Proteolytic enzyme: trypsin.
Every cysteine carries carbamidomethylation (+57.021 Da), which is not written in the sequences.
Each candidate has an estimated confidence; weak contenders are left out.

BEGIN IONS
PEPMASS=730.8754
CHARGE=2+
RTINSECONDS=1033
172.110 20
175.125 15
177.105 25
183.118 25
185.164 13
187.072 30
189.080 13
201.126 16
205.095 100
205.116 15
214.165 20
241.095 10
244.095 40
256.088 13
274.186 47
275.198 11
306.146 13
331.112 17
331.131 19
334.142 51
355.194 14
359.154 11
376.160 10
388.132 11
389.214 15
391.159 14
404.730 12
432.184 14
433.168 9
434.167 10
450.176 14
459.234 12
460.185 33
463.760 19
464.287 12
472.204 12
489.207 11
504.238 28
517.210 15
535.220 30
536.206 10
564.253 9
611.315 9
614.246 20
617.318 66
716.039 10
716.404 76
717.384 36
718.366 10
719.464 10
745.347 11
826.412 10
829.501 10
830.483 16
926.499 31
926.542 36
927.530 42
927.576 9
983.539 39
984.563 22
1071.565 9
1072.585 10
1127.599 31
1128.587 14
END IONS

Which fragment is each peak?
{"b2+": 205.095, "y6+": 716.404, "y5+": 617.318, "b3+": 334.142, "y2+": 274.186, "y9+": 983.539, "y8+": 926.542, "b5-H2O+": 460.185, "y11+": 1127.599, "int GE": 187.072, "b6+": 535.220, "y4+": 504.238, "a2+": 177.105, "b7-H2O+": 614.246, "y8++": 463.760, "b6-H2O+": 517.210, "y3+": 389.214, "b4+": 391.159, "int SGPI": 355.194, "a3+": 306.146, "b8+": 745.347, "b9-H2O+": 826.412}

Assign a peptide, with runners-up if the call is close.
FGEGSGPIVLDDVR
Chance of being right: 0.99
Competing matches: none found

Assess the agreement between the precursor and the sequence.
Computed m/z 730.8726, giving +3.8 ppm error.

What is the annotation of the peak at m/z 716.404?
m/z 716.404 = y6+; the last 6 residues (VLDDVR), charge 1+.

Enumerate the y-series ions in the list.
y2, y3, y4, y5, y6, y8, y9 and y11.